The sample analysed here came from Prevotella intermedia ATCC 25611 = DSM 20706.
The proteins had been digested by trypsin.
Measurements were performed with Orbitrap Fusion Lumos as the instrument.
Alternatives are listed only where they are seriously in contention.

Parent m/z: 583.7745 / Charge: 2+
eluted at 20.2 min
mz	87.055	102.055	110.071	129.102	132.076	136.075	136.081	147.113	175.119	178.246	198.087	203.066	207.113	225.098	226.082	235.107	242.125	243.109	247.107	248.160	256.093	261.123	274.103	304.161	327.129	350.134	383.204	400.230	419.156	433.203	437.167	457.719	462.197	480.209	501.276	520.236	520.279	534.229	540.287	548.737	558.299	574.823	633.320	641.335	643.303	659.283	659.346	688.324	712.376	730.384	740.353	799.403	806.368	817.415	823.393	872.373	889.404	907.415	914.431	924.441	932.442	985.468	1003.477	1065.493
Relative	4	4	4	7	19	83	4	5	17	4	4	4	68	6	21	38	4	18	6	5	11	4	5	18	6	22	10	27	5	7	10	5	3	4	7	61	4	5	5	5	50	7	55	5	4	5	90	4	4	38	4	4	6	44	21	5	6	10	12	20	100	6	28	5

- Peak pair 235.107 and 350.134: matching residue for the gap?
  Subtraction gives 115.027, which matches the residue mass of aspartate (D) (115.027).

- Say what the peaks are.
  y1 = 175.119 | y3 = 400.230 | y4 = 501.276 | y5 = 558.299 | y6 = 659.346 | y7 = 730.384 | y8 = 817.415 | y9 = 932.442 | y10 = 1003.477 | b2 = 235.107 | b3 = 350.134 | b4 = 437.167 | y3-NH3 = 383.204 | y5-H2O = 540.287 | y6-H2O = 641.335 | y7-H2O = 712.376 | y8-H2O = 799.403 | y9-H2O = 914.431 | y9-H2O^2 = 457.719 | y10-H2O = 985.468 | b4-H2O = 419.156 | a2 = 207.113 | int(DS) = 203.066 | int(ADS-H2O) = 256.093 | int(ADS) = 274.103 | immonium Y = 136.075

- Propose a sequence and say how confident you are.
  1) YADSATGTPQR, firm

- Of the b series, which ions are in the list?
  b2, b3 and b4.

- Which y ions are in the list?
  y1, y3, y4, y5, y6, y7, y8, y9 and y10.

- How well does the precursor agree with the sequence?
  m/z (calc) = 583.7755; error = -1.6 ppm.

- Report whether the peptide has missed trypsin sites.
  Count: 0.